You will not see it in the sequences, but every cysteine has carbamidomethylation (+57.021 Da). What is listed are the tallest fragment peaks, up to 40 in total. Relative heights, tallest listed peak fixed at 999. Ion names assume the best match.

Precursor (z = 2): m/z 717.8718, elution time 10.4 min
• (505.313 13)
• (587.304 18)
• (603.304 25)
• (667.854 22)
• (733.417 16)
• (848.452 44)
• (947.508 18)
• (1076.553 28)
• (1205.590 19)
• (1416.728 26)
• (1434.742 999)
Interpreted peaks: 505.313 is y4, 587.304 is b5, 603.304 is y10^2, 733.417 is y6, 848.452 is y7, 947.508 is y8, 1076.553 is y9, 1205.590 is y10, 1434.742 is precursor
Putative peptide: TKEEVDEVKTTR (high, 90%)
Calculated mass: 1433.7362 Da
Share of listed intensity explained: 96%
Protein's organism: Caulobacter vibrioides
Order taken from the database: T1-K2, E7-V8, K9-R12

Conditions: Origin (species): Caulobacter vibrioides NA1000. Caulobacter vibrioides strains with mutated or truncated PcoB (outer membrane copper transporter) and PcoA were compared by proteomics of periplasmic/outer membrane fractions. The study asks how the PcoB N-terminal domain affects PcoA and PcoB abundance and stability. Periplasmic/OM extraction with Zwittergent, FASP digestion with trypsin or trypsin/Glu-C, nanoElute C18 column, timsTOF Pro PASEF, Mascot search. The sample: strain: NA1000; medium: PYE. Proteins were digested with trypsin. These spectra were measured on timsTOF Pro.